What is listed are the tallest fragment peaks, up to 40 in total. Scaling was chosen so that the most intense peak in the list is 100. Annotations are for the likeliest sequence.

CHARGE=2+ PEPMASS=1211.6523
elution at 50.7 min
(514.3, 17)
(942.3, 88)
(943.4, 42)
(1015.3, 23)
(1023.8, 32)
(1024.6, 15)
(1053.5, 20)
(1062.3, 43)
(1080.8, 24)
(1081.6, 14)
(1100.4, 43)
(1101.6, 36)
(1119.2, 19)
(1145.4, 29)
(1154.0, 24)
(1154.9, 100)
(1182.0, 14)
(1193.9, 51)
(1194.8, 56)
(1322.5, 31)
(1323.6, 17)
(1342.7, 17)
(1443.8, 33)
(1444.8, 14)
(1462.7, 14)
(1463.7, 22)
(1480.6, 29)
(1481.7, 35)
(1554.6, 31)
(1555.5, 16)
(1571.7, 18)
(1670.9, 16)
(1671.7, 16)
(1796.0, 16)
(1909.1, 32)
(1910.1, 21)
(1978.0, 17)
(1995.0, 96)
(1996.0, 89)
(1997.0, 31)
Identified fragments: 514.3 is y5, 942.3 is y9, 1100.4 is y11 +GT, 1342.7 is y13 +LE, 1443.8 is y14 +T, 1571.7 is y15 +Q, 1670.9 is y16 +V, 1995.0 is y19 +PNL, 1062.3 is y20++ +K, 1154.0 is y22++ +AL, 1480.6 is b14, 1796.0 is b17 +PAF, 1909.1 is b18 +I, 1023.8 is b19++ +H, 1978.0 is y19-NH3, 1145.4 is y22-H2O++, 1462.7 is b14-H2O, 1463.7 is b14-NH3, 1080.8 is b10 or b21++, 943.4 is y9 M+1, 1101.6 is y11 M+1, 1444.8 is y14 M+1, 1910.1 is b18 M+1, 1996.0 is y19 M+1
Call: DALKPNLVQTLEGTPAFIHGGPF
Est. probability: 90%
Other possibilities: none
Modifications: none
Molecular formula: C112H172N28O32
Calculated monoisotopic mass: 2421.2692 Da
Precursor error: +8.6 ppm
Share of listed intensity explained: 62%
Neutral mass: 2421.290 Da
Stretches of unproven order: A2-L3, P5-L7, L11-E12, G13-T14, P15-F17, G20-F23

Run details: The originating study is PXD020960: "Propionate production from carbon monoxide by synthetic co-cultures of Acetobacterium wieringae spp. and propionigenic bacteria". Organisms in this study: Acetobacterium wieringae and Anaerotignum neopropionicum DSM 3847. Sample conditions: strain: Acetobacterium wieringae strain JM + Anaerotignum neopropionicum DSM 3847; material: cell pellet; treatment: carbon monoxide with 20 mM acetate; medium: basal medium with 1 mM formate, 0.1 g/L yeast extract, 20 mM acetate, CO/N2/CO2 (50:30:20) headspace; time: day 15; extract: SDS lysate, in-gel trypsin digest; fraction: gel slice 1. Proteolytic enzyme: trypsin. MS/MS on LTQ Orbitrap, fragmentation by CID. Fragment tolerance: 0.5 m/z.